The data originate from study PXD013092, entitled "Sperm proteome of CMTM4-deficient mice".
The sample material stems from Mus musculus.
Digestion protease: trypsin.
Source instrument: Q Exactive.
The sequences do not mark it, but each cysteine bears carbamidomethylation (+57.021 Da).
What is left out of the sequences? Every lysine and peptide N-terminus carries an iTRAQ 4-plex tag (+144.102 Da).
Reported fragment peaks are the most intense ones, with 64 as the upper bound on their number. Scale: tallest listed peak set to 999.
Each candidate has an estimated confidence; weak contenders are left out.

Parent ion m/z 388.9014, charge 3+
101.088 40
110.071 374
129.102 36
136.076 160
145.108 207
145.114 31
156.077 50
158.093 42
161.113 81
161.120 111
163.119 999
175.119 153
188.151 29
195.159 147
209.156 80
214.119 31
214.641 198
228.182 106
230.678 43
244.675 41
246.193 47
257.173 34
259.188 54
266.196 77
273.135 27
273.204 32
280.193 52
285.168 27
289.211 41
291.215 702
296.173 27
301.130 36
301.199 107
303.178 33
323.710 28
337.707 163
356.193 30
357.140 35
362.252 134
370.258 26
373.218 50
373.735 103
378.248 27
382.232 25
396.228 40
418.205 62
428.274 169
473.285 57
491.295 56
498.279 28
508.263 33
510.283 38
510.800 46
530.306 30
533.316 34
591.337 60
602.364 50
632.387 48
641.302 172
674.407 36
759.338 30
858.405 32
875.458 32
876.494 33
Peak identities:
- 291.215: y1 +K
- 362.252: y2 +A
- 491.295: y3 +E
- 209.156: b1^2 +K
- 244.675: b2^2 +A
- 280.193: b3^2 +A
- 674.407: b4 +D
- 337.707: b4^2
- 273.204: y1-H2O
- 473.285: y3-H2O
- 145.108: tag ion
Candidate: KAADEAK (very high)
Mods: only the fixed ones; Formula: C42[13C]9H89N12[15N]3O15; Error: -4.4 ppm; Backbone bonds with an ion: 6 of 6; Protein: ATP-dependent RNA helicase DHX15 (Dhx15, O35286); Residues: 608-614; Neutral mass: 1163.682 Da